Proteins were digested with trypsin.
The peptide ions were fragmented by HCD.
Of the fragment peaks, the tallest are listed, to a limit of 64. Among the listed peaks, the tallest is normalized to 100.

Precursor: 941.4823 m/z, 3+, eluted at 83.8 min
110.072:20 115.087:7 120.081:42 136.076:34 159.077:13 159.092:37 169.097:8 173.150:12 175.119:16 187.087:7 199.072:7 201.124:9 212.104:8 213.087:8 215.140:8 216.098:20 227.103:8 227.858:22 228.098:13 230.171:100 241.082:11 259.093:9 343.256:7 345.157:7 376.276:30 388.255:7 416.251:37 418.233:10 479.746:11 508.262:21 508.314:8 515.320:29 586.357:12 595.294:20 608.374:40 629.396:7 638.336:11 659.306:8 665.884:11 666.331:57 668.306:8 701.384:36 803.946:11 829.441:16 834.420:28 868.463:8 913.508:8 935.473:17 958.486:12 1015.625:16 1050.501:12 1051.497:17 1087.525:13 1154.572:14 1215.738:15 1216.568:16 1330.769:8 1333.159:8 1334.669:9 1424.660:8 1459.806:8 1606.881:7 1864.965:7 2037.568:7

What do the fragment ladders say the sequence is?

The neutral mass calculated from the precursor m/z 941.4823 and charge 3+ is 2821.425 Da.

y series from the C-terminal end, starting value H2O + H+ (19.018):
y1 376.276: +357.258 = K(+229.16)
y(n) 1015.625: +639.349 = a gap of unknown composition
y(n) 1215.738: +200.113 = maybe L/I + S, or T + V; order not shown
y(n) 1330.769: +115.031 = D
y(n) 1459.806: +129.037 = E
y(n) 1606.881: +147.075 = F
y(n) 1864.965: +258.084 = perhaps E + E
MH+ - last y ion: 957.47 = a gap of unknown composition

The b series goes from the N-terminus, and its starting value is a proton (1.007):
b1 416.251: +415.244 = W with the terminal +229.16
b2 515.320: +99.069 = V
b3 586.357: +71.037 = A
b4 701.384: +115.027 = D
b5 829.441: +128.057 = Q
b6 958.486: +129.045 = E
b7 1087.525: +129.039 = E
b8 1216.568: +129.043 = E

Reading, N- to C-terminus: (+229.16)-WVADQEEEFED{200.113}{639.349}K(+229.16) (unresolved stretches are given as masses).

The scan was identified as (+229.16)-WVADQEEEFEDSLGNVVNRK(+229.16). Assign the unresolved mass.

- SL: calculated 200.116, observed 200.113
- GNVVNR: calculated 639.345, observed 639.349
Peptide mass: 2821.429 Da (calculated).

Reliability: 99%
Assigned peaks: intact tag 230.171, F immonium 120.081, y9^2+ 608.374, W immonium 159.092, b1 416.251, b4 701.384, y1 376.276, b2 515.320, y7 1015.625, b8 1216.568, b5 829.441, y9 1215.738, y18^2+ 1154.572, b7 1087.525, b3 586.357, b6 958.486, y10^2+ 665.884, EE-H2O internal 241.082, y12^2+ 803.946, SL internal 201.124, EE internal 259.093, y10 1330.769, y7^2+ 508.314, y11 1459.806, y13^2+ 868.463, y12 1606.881, a1 388.255, y3-NH3 629.396, y14 1864.965